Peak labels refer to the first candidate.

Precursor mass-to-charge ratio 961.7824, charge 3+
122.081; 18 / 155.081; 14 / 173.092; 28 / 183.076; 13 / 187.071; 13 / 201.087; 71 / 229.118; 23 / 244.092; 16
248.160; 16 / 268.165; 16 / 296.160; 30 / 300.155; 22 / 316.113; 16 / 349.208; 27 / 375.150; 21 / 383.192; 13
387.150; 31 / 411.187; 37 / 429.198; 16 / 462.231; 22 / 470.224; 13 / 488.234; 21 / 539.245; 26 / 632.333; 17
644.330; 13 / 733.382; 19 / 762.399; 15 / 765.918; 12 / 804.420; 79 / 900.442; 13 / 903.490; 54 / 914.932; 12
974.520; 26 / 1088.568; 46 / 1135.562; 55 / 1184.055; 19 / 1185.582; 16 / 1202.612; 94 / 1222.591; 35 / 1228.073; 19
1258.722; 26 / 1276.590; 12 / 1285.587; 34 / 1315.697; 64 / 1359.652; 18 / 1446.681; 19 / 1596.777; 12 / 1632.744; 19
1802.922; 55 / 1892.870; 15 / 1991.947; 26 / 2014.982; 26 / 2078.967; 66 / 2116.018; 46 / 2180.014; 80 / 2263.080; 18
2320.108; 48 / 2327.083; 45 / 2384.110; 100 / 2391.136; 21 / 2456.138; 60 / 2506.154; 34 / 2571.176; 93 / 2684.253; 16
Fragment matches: 248.160 y2 | 349.208 y3 | 762.399 y7 | 1135.562 y10 | 1222.591 y11 | 1359.652 y12 | 1446.681 y13 | 1632.744 y15 | 1892.870 y17 | 1991.947 y18 | 2078.967 y19 | 2180.014 y20 | 2327.083 y21 | 2384.110 y22 | 1228.073 y23²⁺ | 1285.587 y24²⁺ | 201.087 b2 | 429.198 b4 | 2116.018 y20-CH4SO | 2263.080 y21-CH4SO | 2320.108 y22-CH4SO | 2391.136 y23-CH4SO | 2506.154 y24-CH4SO | 1276.590 y24-H2O²⁺ | 183.076 b2-H2O | 296.160 b3-H2O | 411.187 b4-H2O | 539.245 b6-H2O | 173.092 a2 | 187.071 internal DA | 229.118 internal ID | 244.092 internal EN | 300.155 internal AID
Candidates:
1) EAIDAGFTSVM[Oxidation]IDASHSPFEENVATTK, probability 0.99
Mass error: -0.9 ppm | Cleavages seen: 17 of 26 | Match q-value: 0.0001 | Source protein: Fructose-bisphosphate aldolase (fba, P67477) | Observed mass: 2882.325 Da | Order not fixed by the main ion series: E1-A2, M11-I12, D13-A14, P18-E20, E21-A24, T26-K27

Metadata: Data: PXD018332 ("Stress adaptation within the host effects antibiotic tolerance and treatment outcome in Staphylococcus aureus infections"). organism=Staphylococcus aureus. The sample: extract: insoluble protein fraction, trypsin digest. The peptides result from digestion with trypsin. These spectra were measured on Q Exactive.